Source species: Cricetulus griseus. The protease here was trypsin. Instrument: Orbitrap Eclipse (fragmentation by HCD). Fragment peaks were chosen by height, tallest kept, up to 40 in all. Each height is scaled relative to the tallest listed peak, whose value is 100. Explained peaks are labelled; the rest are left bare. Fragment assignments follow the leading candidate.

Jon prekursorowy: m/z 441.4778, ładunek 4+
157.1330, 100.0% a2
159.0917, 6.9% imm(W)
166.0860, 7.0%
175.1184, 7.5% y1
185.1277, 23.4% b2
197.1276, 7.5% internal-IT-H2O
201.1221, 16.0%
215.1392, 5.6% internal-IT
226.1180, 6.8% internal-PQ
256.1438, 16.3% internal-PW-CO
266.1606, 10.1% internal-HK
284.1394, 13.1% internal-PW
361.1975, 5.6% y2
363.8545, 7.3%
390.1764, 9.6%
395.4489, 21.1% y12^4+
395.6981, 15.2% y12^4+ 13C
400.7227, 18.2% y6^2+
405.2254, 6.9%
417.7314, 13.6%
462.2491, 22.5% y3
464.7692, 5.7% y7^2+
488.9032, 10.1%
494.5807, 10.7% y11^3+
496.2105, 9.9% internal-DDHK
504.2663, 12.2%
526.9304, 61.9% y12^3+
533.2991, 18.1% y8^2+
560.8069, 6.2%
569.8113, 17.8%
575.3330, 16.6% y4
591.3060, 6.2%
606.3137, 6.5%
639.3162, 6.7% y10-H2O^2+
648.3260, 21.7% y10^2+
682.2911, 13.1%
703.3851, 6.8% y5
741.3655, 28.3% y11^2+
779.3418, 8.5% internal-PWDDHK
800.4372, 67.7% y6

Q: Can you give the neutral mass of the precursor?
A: 1761.882 Da, which is the difference m/z − 1.00728 multiplied by 4.

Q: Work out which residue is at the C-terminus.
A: That is arginine (R).

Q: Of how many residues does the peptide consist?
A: Residues: 14.

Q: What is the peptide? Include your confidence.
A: ALPWDDHKPQITWR
ID confidence: 99%